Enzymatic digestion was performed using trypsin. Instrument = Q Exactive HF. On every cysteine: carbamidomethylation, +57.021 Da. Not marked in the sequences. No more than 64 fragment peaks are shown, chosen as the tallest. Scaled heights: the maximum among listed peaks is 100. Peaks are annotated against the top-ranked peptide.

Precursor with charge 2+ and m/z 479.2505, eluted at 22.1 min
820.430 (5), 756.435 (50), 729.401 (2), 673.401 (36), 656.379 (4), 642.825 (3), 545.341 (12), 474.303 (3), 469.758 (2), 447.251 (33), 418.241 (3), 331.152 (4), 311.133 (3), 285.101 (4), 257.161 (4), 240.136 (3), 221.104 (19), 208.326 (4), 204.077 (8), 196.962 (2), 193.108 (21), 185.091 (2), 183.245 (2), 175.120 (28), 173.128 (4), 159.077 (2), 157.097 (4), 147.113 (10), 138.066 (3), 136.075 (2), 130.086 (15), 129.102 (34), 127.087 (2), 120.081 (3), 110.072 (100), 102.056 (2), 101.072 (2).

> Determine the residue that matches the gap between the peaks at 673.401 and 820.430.
The separation is 147.029, consistent with methionine (M) with oxidation at residue mass 147.035.

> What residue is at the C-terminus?
Residue: arginine (R).

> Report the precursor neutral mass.
Taking the proton mass 1.00728 off the m/z and then multiplying by 2 gives 956.486 Da.

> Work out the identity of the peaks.
m/z 175.120: y1 +R
m/z 474.303: y4 +SLV
m/z 545.341: y5 +A
m/z 673.401: y6 +Q
m/z 820.430: y7 +M[Oxidation]
m/z 285.101: b2 +HM[Oxidation]
m/z 257.161: y2-NH3
m/z 656.379: y6-NH3
m/z 756.435: y7-CH4SO
m/z 221.104: b2-CH4SO
m/z 447.251: p-CH4SO 2+
m/z 159.077: internal-AS
m/z 101.072: imm Q
m/z 110.072: imm H

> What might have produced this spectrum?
{"HM[Oxidation]QASLVR": 0.99}

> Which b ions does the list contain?
b2.

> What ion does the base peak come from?
The identity of the m/z 110.072 peak is imm H: the immonium ion of histidine.

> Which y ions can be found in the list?
y1, y4, y5, y6 and y7.